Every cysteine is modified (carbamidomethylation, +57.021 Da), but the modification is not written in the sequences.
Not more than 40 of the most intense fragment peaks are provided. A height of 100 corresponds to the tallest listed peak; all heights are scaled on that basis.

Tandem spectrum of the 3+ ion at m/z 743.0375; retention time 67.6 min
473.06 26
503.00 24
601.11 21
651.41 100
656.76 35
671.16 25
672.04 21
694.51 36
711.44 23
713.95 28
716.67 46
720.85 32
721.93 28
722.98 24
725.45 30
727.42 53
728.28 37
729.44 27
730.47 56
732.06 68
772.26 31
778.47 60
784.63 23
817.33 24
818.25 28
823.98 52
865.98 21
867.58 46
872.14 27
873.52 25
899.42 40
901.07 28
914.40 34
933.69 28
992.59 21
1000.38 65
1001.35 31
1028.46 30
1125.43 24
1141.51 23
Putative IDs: {"SGVTGEQIWLQINEPTPNDK via the M+1 peak": "35%"}
Peak annotations:
y4: 473.06
b12(2+): 656.76
y6: 671.16
b13(2+): 713.95
b8: 772.26
b14(2+): 778.47
y13(2+): 784.63
y8: 914.40

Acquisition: Proteolysis: trypsin. Fragmentation technique: CID. Fragment tolerance: 0.5 m/z.